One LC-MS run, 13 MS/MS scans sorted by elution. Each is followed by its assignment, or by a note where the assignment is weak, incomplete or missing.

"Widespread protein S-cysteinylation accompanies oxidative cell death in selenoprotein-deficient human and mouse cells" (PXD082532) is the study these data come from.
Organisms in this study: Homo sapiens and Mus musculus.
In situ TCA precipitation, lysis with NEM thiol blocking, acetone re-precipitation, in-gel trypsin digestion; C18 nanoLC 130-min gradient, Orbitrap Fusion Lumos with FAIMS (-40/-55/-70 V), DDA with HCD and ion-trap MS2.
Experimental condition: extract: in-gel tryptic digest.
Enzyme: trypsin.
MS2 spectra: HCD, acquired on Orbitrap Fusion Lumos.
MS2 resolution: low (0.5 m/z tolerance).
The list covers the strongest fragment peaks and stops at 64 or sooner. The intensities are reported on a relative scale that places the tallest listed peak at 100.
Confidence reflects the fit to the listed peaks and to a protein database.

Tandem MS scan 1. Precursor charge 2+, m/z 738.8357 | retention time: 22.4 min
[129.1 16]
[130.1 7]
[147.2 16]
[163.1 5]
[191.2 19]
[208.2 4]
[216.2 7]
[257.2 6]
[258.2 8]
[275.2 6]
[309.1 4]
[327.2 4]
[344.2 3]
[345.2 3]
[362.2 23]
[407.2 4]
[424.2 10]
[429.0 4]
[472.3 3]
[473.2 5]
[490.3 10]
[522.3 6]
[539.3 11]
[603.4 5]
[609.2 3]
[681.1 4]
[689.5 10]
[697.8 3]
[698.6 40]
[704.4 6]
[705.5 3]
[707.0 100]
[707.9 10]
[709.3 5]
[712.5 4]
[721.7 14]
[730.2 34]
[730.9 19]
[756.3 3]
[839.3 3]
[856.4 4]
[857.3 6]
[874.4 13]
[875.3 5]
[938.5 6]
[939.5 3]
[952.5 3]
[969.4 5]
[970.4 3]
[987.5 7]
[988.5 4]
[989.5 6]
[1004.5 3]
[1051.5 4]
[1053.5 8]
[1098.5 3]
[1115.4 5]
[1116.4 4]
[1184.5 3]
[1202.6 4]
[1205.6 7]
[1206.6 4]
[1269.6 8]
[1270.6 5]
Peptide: no peptide assigned

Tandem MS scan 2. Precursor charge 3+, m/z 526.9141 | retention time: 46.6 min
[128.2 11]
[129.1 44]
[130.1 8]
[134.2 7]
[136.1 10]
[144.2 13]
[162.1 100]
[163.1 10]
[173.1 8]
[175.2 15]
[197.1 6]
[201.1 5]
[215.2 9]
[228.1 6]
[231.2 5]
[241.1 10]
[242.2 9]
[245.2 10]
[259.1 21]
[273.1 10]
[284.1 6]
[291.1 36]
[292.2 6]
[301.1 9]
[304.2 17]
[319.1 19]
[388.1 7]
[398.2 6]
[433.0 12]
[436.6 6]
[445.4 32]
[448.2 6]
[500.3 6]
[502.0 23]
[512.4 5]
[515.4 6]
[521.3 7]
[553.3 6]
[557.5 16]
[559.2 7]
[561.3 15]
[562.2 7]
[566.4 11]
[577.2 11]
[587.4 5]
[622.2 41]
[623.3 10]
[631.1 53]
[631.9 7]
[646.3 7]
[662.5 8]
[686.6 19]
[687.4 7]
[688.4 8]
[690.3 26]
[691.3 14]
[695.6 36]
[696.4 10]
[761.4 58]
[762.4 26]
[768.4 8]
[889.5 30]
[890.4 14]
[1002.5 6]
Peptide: [Acetyl]-FEEEIKAEQEER (confidence 75%)
Labelled peaks:
162.1: a1
761.4: y6
631.1: y10^2
695.6: y11^2
291.1: a2
445.4: y7^2 or b7^2
889.5: y7 or b7
762.4: y6 M+1
690.3: b5 or y5
502.0: y8^2
686.6: y11-H2O^2
319.1: b2
304.2: y2
557.5: y9-H2O^2
175.2: y1
561.3: y4
577.2: b4
566.4: y9^2
301.1: b2-H2O
559.2: b4-H2O
1002.5: y8
448.2: b3

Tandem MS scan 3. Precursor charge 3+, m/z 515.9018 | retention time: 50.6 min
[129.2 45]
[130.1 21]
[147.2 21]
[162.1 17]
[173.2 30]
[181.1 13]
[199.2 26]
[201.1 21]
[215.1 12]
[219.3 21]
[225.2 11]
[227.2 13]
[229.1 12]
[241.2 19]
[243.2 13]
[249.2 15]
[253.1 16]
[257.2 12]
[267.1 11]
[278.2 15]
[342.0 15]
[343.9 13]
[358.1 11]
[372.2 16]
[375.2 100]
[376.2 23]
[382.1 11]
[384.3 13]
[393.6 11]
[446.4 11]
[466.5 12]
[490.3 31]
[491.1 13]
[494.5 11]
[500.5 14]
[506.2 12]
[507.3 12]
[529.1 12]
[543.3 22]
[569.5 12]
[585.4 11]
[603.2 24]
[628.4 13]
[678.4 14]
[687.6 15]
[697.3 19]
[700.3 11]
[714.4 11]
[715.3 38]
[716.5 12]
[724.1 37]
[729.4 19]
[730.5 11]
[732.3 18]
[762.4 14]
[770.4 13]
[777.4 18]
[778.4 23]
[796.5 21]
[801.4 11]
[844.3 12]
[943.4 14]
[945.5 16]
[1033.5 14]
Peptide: VFEHDSVELN[Deamidated]C[Nethylmaleimide]K (confidence 99%)
Labelled peaks:
375.2: y2
129.2: y1-H2O
715.3: b6
724.1: y11^2
490.3: y3
603.2: y4
219.3: a2
147.2: y1
697.3: b6-H2O
732.3: y5
1033.5: y8
943.4: b8
491.1: y3 M+1
628.4: b5
716.5: b6 M+1
229.1: b2-H2O
257.2: b4^2
700.3: b11^2
714.4: y5-H2O

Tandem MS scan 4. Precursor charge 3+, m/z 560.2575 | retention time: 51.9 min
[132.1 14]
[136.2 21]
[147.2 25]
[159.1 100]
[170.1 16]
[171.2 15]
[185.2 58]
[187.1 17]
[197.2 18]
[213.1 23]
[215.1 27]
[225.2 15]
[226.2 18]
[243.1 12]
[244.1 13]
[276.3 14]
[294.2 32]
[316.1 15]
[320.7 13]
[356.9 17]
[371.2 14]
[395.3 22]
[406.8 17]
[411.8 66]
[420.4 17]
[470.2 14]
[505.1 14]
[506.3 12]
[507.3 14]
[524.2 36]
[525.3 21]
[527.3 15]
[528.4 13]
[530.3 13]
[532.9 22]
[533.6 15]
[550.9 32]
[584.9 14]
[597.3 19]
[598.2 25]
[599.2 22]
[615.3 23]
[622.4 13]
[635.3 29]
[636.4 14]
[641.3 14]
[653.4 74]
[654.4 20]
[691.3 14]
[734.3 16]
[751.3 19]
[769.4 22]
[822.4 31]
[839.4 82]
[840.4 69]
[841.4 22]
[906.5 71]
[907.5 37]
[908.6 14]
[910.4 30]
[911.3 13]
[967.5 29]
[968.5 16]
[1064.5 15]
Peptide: [Acetyl]-AEKDEPGAWEETFK (confidence 80%)
Labelled peaks:
159.1: immonium W
839.4: y6
653.4: y5
411.8: b8-H2O^2
524.2: y4
294.2: y2
822.4: y6-NH3 or b8-H2O
910.4: y7
635.3: y5-H2O
967.5: y8
215.1: a2
598.2: b5-NH3
147.2: y1
615.3: b5
532.9: y9^2
395.3: y3
769.4: b7
654.4: y5 M+1
597.3: y10^2 or b5-H2O
751.3: b7-H2O
420.4: y6^2
356.9: b6^2
968.5: y8 M+1
1064.5: y9
636.4: y5-H2O M+1
371.2: b3
507.3: y4-NH3
911.3: y7 M+1
243.1: b2

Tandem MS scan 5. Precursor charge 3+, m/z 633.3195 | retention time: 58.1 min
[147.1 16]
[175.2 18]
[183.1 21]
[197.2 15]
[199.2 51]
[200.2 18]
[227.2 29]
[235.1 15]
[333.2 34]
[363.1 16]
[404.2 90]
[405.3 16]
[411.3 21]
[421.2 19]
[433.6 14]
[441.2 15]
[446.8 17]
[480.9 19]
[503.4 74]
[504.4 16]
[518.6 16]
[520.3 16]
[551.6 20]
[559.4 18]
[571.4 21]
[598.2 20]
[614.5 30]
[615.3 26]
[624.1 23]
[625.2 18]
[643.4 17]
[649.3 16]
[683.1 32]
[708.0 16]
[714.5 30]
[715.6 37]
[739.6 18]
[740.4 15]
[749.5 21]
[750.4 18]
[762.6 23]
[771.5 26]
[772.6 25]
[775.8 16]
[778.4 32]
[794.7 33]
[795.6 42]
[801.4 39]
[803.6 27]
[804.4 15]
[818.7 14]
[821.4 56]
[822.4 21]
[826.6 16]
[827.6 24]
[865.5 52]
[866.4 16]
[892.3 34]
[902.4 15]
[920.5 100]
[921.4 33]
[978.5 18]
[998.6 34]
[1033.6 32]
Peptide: [Acetyl]-LQHVEDGVLSM[Oxidation]QVASAR (confidence 80%)
Labelled peaks:
920.5: b8
404.2: y4
503.4: y5
821.4: b7
865.5: y8
333.2: y3
921.4: b8 M+1
778.4: y7
1033.6: b9
822.4: b7 M+1
411.3: b7^2
421.2: b3
480.9: y9-H2O^2
978.5: y9
175.2: y1
739.6: y14^2
866.4: y8 M+1
504.4: y5 M+1
520.3: b4
405.3: y4 M+1
649.3: b5
902.4: b8-H2O
433.6: y8^2

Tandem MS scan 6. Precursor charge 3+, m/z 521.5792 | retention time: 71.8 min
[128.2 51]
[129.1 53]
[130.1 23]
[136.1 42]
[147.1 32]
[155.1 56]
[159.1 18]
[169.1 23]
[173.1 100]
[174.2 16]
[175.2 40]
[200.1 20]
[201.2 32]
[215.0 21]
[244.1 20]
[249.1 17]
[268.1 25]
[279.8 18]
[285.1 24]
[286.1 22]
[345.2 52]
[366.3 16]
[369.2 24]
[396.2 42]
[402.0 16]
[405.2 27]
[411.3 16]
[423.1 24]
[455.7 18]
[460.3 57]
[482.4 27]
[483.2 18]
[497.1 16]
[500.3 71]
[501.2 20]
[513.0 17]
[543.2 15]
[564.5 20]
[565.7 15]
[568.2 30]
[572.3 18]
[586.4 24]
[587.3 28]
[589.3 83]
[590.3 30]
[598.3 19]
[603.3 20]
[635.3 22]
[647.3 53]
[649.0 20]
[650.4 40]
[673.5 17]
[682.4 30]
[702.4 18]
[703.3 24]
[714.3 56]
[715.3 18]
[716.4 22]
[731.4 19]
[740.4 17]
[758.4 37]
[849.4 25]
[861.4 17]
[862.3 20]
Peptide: [Acetyl]-DHQYQFLEDAVR (confidence 70%)
Labelled peaks:
173.1: y3^2
589.3: y5
460.3: y4
714.3: b5
345.2: y3
136.1: immonium Y
175.2: y1
568.2: b4-H2O
590.3: y5 M+1
849.4: y7
703.3: y11^2
586.4: b4
423.1: b3
635.3: y10^2
715.3: b5 M+1
572.3: y5-NH3
702.4: y6
861.4: b6
543.2: b8-H2O^2

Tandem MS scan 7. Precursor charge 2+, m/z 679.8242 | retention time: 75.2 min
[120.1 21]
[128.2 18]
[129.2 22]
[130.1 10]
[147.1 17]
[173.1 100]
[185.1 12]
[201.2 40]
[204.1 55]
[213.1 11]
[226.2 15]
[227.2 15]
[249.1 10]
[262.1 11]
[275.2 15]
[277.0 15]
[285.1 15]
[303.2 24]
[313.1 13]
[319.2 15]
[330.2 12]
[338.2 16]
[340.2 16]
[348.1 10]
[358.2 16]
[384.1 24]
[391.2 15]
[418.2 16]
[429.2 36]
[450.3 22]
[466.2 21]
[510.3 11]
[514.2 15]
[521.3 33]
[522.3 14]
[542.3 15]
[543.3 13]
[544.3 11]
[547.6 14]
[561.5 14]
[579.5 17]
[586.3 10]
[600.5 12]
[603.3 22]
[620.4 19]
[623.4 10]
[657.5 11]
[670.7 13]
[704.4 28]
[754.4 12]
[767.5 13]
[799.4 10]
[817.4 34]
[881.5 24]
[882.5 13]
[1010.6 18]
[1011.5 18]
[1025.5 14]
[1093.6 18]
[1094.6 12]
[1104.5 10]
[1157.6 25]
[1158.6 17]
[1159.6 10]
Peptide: C[Nethylmaleimide]EAIITHFN[Deamidated]GK (confidence 99%)
Labelled peaks:
204.1: y2
201.2: a1
429.2: b3
817.4: y7
704.4: y6
129.2: y1-H2O
603.3: y5
120.1: immonium F
466.2: y4
147.1: y1
340.2: b2-H2O
358.2: b2
319.2: y3
514.2: a4
542.3: b4
330.2: a2
586.3: y5-NH3
799.4: y7-H2O

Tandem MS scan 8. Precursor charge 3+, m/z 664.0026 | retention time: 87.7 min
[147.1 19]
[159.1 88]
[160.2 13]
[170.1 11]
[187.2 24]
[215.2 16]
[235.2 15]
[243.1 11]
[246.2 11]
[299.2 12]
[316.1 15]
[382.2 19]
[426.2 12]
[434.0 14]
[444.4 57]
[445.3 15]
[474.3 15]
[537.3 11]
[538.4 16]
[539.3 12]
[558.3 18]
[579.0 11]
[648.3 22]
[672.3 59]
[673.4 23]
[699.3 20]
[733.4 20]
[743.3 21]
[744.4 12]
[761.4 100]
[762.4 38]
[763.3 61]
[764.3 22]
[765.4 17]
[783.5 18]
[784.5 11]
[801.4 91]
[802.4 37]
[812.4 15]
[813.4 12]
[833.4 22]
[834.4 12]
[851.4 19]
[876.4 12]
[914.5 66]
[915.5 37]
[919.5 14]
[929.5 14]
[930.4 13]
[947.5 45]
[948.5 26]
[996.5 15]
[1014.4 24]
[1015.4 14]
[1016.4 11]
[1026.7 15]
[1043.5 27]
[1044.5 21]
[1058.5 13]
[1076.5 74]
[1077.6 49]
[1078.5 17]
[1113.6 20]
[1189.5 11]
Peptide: [Acetyl]-KGFSEGLWEIENNPTVK (confidence 35%)
Labelled peaks:
761.4: b7
801.4: y7
159.1: immonium W
1076.5: b9
914.5: y8
672.3: y6
444.4: y4
1077.6: b9 M+1
947.5: b8
762.4: b7 M+1
802.4: y7 M+1
915.5: y8 M+1
1043.5: y9
948.5: b8 M+1
673.4: y6 M+1
648.3: b6
743.3: b7-H2O
1044.5: y9 M+1
733.4: a7
147.1: y1
558.3: y5
445.3: y4 M+1
474.3: b8^2
929.5: b8-H2O
1058.5: b9-H2O
246.2: y2
1189.5: b10

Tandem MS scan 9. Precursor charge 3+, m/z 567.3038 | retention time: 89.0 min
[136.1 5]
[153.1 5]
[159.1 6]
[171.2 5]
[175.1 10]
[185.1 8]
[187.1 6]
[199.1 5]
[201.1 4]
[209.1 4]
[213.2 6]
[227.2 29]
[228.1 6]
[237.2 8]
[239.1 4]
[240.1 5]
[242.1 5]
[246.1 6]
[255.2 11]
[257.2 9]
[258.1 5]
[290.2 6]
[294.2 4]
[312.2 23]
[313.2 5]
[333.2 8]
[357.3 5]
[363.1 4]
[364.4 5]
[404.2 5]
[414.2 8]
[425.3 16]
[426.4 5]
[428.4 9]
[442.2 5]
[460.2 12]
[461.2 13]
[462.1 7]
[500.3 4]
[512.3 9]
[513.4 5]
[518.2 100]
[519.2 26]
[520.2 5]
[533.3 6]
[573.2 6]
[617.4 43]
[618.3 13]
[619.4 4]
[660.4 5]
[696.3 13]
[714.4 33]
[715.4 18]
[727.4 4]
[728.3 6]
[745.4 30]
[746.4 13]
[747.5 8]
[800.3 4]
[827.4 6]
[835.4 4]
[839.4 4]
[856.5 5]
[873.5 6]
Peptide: [Acetyl]-VIGLSSDLQQVGGASAR (confidence 85%)
Labelled peaks:
518.2: y6
617.4: y7
714.4: b7
745.4: y8
227.2: a2
519.2: y6 M+1
312.2: b3
715.4: b7 M+1
425.3: b4
746.4: y8 M+1
696.3: b7-H2O
618.3: y7 M+1
461.2: y5
255.2: b2
175.1: y1
428.4: y9-H2O^2
512.3: b5
237.2: b2-H2O
414.2: b8^2
333.2: y3
246.1: y2
827.4: b8
873.5: y9
426.4: b4 M+1
404.2: y4
500.3: y6-H2O
294.2: b3-H2O

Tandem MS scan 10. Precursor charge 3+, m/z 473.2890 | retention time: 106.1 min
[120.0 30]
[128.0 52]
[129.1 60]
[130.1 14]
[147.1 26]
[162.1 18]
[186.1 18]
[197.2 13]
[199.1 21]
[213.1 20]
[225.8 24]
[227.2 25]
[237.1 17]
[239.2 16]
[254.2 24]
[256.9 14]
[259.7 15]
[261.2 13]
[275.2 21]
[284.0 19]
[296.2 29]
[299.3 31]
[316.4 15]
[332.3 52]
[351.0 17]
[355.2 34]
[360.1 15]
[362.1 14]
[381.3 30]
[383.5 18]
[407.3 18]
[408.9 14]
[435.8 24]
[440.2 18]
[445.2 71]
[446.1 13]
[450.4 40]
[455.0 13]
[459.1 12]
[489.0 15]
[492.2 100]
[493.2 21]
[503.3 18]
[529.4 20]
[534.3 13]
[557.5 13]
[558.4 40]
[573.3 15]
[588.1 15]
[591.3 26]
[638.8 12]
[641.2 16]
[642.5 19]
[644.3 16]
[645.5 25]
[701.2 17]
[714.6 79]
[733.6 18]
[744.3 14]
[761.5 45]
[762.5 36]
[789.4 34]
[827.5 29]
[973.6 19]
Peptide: [Acetyl]-VNVHVLGVLLGQK (confidence 85%)
Labelled peaks:
492.2: b4
714.6: y7
445.2: y4
129.1: y1-H2O
332.3: y3
761.5: b7
558.4: y5
355.2: b3
381.3: b7^2
827.5: y8
296.2: b5^2
591.3: b5
147.1: y1
493.2: b4 M+1
275.2: y2
973.6: b9
446.1: y4 M+1
638.8: y12^2

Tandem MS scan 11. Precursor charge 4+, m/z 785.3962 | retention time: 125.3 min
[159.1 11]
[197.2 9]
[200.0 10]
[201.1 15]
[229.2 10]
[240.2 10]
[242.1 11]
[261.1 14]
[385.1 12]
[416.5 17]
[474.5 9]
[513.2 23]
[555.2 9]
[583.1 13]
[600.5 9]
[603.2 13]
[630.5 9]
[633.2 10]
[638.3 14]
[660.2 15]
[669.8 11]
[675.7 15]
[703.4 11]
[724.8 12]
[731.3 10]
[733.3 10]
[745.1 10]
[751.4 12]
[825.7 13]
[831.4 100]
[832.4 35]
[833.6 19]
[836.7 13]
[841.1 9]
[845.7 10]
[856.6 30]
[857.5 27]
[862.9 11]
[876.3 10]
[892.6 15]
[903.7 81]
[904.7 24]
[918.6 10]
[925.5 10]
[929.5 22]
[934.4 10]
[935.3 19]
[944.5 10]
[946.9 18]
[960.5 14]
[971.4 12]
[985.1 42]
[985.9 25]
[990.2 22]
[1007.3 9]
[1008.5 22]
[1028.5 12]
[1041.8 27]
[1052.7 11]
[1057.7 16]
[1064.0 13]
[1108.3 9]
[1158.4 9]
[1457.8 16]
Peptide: [Delta:H(2)C(2)]-DGDAQSLKEHLIDELDYILLPTEGWNK (confidence 65%)
Labelled peaks:
831.4: y7
903.7: y15^2 or b16^2
985.1: b17^2
832.4: y7 M+1
1041.8: b18^2
513.2: b5
416.5: y7^2
1057.7: y9
960.5: y16^2 or b25^3
261.1: y2
583.1: b6-NH3
724.8: b13^2 or y12^2
385.1: b4
159.1: immonium W
944.5: y8
633.2: y5
876.3: y22^3

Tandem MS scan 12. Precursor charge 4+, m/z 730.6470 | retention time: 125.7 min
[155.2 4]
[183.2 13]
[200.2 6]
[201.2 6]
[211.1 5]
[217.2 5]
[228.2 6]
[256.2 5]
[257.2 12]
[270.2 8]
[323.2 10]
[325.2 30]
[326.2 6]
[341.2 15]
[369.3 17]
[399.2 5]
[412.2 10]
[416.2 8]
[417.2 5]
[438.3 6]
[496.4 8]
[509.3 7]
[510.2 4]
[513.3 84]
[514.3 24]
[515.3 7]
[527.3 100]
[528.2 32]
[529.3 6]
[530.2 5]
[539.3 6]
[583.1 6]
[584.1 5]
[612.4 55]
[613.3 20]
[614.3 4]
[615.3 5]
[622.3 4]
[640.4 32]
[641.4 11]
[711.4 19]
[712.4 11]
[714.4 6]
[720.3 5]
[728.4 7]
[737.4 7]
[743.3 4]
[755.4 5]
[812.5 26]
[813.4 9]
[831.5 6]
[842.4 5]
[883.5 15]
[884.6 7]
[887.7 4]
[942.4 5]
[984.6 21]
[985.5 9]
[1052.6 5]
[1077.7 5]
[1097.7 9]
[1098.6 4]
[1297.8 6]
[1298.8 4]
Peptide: [Delta:H(2)C(2)]-VGSAADIPINISETDLSLLTATVVPPSGR (confidence 85%)
Labelled peaks:
527.3: b6
513.3: y5
612.4: y6
640.4: b7
528.2: b6 M+1
812.5: y8
514.3: y5 M+1
984.6: y10
613.3: y6 M+1
711.4: y7
369.3: b8^2
341.2: b4
883.5: y9
183.2: b2
257.2: y5^2
641.4: b7 M+1
712.4: y7 M+1
412.2: b5
323.2: b4-H2O
813.4: y8 M+1
985.5: y10 M+1
1097.7: y11
416.2: y4
496.4: y5-NH3
270.2: b3
509.3: b6-H2O
884.6: y9 M+1
737.4: b8
1297.8: y13
755.4: b15^2
1077.7: b11
1098.6: y11 M+1
622.3: b7-H2O
1298.8: y13 M+1
155.2: a2

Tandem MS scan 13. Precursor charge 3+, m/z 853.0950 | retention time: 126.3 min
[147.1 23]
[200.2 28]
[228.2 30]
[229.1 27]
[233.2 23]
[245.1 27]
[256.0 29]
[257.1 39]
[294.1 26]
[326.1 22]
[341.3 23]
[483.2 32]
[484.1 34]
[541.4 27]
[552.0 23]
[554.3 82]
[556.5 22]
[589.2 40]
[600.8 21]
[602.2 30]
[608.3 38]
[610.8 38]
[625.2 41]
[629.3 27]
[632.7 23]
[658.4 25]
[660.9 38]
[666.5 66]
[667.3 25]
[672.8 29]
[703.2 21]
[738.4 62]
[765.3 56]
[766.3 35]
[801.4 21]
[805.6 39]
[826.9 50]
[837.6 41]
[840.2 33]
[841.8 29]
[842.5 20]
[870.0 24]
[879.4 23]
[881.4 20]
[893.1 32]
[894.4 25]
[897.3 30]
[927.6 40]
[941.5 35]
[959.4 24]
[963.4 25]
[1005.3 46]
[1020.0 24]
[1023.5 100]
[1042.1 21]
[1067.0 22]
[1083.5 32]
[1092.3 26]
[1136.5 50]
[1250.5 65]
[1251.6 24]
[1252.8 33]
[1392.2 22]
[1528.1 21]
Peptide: [Acetyl]-VNINAALVEDIINLEEVNEEM[Oxidation]K (confidence 80%)
Labelled peaks:
1023.5: y8
554.3: b5
666.5: y5
1250.5: y10
738.4: b7
765.3: y6
1136.5: y9
625.2: b6
837.6: b8
608.3: b6-NH3
766.3: y6 M+1
483.2: b4
228.2: a2
897.3: b16^2
256.0: b2
541.4: b10^2
294.1: y2
894.4: y7
1251.6: y10 M+1
341.3: a3
147.1: y1